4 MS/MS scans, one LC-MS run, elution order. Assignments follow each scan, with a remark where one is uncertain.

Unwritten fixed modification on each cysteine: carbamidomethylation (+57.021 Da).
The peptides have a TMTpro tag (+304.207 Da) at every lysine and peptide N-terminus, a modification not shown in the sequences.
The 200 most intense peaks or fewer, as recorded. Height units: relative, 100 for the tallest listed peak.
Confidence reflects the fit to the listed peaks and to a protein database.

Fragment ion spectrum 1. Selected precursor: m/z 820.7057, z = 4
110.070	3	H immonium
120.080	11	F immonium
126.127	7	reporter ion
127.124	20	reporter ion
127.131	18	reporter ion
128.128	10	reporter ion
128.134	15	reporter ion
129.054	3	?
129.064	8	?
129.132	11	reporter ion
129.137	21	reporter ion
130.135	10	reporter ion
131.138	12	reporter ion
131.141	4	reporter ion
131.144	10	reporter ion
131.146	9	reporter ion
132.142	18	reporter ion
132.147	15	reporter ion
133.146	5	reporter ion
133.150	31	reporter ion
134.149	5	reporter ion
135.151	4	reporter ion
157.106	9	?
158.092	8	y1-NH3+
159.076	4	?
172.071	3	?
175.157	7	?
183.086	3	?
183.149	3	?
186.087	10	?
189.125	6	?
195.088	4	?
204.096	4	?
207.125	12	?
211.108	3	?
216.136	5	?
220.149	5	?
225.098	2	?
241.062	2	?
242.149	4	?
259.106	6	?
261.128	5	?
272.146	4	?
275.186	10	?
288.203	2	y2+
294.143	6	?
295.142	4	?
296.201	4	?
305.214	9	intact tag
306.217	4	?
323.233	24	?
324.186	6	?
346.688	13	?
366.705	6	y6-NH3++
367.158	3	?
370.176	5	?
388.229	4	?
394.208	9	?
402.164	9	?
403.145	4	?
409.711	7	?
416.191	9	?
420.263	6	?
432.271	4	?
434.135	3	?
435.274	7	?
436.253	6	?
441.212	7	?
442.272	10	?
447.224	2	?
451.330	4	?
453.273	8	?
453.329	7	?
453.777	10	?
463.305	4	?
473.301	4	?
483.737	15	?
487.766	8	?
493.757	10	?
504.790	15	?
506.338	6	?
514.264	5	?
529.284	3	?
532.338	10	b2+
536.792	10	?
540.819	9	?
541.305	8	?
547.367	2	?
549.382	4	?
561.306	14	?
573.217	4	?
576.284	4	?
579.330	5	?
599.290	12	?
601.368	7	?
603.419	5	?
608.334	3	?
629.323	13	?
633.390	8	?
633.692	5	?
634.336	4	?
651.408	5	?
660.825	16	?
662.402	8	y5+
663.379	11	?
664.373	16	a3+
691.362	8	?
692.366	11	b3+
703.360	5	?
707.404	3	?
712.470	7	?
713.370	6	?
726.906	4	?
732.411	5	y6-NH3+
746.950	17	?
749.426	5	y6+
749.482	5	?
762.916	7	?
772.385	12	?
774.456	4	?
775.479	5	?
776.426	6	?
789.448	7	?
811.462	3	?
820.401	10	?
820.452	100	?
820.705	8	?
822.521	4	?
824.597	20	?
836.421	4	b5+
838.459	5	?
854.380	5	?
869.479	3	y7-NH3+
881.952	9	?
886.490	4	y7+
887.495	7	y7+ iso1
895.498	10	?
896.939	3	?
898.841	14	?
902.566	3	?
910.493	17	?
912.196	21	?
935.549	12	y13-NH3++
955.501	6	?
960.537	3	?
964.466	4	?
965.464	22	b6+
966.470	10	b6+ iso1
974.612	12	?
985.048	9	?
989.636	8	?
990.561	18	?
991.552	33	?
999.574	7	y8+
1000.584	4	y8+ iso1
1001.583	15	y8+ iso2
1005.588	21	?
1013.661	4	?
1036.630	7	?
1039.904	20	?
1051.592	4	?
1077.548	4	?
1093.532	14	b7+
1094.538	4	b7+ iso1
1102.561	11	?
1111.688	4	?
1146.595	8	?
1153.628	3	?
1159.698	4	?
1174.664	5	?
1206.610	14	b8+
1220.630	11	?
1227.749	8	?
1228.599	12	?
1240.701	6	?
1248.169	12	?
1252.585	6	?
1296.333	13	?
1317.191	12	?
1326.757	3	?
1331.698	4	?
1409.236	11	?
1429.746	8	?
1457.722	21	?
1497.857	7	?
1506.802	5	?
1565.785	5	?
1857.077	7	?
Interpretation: QVCSGEQLANLDKNILHSFVQLR as its M+2 isotope - tentative, 60%
Neutral mass: 3278.794 Da (M+2 peak)

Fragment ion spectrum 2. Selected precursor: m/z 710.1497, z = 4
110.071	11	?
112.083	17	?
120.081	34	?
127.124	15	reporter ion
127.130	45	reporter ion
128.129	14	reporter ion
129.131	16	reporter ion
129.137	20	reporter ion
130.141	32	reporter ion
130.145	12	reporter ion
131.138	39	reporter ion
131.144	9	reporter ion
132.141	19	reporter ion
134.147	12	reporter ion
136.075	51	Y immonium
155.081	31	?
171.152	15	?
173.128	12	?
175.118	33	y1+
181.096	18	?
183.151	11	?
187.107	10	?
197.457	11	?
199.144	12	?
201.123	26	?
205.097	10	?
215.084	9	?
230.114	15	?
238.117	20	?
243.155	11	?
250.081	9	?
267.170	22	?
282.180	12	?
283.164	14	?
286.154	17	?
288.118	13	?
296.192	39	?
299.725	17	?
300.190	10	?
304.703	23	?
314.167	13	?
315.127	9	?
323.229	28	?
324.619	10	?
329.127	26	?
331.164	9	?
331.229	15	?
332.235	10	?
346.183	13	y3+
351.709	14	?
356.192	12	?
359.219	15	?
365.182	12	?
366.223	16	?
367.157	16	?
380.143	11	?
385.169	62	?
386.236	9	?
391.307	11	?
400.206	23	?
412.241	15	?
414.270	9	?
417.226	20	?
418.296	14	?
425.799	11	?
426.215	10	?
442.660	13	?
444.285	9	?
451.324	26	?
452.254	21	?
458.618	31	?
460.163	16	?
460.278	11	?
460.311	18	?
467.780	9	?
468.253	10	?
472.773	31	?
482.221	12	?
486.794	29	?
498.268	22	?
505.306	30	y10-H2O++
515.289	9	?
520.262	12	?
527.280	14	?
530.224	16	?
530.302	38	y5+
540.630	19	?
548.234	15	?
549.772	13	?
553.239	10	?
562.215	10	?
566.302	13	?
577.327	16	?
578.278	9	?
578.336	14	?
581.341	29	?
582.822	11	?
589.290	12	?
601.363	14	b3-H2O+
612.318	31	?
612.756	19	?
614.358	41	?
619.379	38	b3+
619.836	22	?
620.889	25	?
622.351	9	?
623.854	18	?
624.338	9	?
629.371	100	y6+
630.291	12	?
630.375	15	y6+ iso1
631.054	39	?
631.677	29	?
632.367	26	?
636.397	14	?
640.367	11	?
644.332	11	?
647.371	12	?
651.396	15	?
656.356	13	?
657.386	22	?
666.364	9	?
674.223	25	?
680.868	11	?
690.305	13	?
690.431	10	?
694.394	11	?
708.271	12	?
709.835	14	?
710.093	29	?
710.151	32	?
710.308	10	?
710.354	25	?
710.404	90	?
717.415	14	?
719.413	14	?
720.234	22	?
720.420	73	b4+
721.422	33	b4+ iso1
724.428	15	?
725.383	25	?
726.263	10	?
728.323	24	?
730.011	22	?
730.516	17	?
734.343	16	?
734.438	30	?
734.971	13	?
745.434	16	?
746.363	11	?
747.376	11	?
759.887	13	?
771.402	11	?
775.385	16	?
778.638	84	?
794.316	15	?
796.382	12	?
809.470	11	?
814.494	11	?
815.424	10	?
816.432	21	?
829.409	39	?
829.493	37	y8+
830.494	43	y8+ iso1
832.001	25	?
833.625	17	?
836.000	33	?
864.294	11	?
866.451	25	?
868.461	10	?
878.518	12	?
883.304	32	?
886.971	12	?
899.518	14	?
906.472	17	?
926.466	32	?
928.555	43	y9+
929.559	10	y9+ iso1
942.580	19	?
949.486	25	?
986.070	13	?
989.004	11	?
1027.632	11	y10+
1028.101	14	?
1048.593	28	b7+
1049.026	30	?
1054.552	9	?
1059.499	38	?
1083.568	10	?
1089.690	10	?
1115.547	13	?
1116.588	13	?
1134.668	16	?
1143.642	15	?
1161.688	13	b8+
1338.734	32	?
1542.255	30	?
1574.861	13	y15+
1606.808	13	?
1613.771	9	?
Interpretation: NSITLTNLTPGTEYVVSIVALNGR as its M+1 isotope - fairly confident, 90%
Share of listed intensity explained: 22%
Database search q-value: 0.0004
Species: Homo sapiens
Neutral mass: 2836.570 Da (M+1 peak)
Residues the ladder does not order: N1-I3, L5-N7, P10-Y14, S17-I18, A20-L21, N22-G23

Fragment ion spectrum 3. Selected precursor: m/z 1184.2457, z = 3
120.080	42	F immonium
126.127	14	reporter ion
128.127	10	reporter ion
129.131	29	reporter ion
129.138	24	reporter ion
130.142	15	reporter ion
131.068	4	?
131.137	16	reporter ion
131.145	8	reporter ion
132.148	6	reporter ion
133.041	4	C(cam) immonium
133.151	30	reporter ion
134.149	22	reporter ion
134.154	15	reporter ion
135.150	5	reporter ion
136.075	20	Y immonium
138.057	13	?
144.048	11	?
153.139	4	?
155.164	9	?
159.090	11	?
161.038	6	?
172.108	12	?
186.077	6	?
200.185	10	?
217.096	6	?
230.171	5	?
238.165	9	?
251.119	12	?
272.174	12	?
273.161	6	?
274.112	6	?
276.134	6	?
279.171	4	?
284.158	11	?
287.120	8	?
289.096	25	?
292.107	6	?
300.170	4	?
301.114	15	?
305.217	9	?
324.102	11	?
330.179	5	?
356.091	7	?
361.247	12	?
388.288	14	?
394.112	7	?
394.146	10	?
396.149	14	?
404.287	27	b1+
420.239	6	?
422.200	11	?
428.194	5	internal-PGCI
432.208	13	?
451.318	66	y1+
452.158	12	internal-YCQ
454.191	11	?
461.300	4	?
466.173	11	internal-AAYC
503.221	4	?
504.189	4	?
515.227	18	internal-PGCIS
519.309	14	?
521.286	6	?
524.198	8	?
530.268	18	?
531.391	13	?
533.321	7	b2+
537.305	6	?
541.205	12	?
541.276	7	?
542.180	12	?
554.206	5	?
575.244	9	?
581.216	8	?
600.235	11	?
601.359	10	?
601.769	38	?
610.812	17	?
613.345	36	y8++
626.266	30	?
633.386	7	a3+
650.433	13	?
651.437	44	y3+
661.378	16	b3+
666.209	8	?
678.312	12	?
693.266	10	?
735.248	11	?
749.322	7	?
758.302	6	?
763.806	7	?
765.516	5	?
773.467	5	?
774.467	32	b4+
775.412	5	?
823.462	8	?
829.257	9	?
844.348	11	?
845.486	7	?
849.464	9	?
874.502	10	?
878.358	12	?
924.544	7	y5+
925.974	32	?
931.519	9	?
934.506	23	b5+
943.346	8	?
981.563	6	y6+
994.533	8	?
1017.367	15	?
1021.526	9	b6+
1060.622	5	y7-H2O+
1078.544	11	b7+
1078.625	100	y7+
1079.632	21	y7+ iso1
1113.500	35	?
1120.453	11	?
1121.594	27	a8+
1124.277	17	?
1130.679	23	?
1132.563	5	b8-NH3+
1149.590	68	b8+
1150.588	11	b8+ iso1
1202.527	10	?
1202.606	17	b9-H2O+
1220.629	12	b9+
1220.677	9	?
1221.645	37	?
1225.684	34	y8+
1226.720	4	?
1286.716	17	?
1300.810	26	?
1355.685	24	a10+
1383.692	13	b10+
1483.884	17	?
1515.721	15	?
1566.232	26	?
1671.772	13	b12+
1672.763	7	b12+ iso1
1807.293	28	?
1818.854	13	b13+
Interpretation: VEQLCSGAAYCQFMDM(ox)LFPGCISLK as its M+1 isotope - tentative, 55% / VEQLCSGAAYCQFM(ox)DMLFPGCISLK as its M+1 isotope - tentative, 45%
The doubt is over which residue is modified.
Species: Homo sapiens
Neutral mass: 3549.715 Da (M+1 peak)

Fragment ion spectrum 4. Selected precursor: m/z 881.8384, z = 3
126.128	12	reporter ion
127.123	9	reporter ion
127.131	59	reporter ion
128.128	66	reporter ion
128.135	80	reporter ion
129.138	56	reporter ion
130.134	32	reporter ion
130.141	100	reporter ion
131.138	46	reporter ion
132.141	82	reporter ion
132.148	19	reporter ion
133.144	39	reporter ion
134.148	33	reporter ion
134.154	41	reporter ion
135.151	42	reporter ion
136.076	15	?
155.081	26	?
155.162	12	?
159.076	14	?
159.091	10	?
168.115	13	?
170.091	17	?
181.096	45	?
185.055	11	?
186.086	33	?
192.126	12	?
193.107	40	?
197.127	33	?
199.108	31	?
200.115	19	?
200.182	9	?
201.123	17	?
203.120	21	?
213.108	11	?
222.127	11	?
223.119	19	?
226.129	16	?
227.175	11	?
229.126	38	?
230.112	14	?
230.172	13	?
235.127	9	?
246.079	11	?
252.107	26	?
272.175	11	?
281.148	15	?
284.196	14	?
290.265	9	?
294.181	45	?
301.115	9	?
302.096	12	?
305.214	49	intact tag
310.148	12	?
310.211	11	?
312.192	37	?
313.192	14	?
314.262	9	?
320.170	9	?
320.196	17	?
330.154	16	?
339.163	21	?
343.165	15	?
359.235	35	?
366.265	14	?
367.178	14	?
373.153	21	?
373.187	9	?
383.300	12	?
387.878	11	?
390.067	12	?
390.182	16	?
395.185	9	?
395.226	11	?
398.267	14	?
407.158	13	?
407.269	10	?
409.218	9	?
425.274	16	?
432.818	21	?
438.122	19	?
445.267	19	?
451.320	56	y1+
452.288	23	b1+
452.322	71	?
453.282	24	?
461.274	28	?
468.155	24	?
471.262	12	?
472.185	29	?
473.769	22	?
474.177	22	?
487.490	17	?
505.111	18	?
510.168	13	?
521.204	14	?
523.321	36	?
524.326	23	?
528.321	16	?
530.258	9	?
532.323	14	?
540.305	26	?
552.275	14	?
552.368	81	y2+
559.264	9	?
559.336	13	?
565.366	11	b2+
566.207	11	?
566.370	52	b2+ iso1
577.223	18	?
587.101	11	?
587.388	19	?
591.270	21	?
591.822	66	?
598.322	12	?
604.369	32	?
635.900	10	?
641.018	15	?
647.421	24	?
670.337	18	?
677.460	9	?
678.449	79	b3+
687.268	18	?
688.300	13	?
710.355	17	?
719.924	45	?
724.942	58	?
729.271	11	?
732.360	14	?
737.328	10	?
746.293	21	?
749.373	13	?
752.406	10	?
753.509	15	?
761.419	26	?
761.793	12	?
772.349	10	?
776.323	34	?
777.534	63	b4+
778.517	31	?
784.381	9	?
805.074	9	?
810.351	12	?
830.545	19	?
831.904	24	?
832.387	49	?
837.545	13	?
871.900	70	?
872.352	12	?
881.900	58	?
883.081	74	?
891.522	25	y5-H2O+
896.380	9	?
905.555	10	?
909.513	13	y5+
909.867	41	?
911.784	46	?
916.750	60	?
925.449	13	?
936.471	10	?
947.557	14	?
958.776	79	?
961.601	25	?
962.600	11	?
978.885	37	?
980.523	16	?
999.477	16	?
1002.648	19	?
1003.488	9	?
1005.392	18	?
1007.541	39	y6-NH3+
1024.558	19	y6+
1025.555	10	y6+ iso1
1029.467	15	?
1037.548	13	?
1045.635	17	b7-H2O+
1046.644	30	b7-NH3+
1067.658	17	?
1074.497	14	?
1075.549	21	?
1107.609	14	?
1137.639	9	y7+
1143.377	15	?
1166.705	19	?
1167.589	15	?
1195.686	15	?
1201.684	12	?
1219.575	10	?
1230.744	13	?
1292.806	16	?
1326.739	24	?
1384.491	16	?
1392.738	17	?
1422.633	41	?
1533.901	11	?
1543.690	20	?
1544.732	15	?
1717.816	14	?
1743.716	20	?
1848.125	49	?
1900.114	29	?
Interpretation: FLLVGQTMPTLLDEDLTK as its M+1 isotope - tentative, 40%
Neutral mass: 2642.493 Da (M+1 peak)

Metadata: The specimen is from Homo sapiens. The protease here was trypsin. Fragmentation: HCD; instrument: Orbitrap Astral.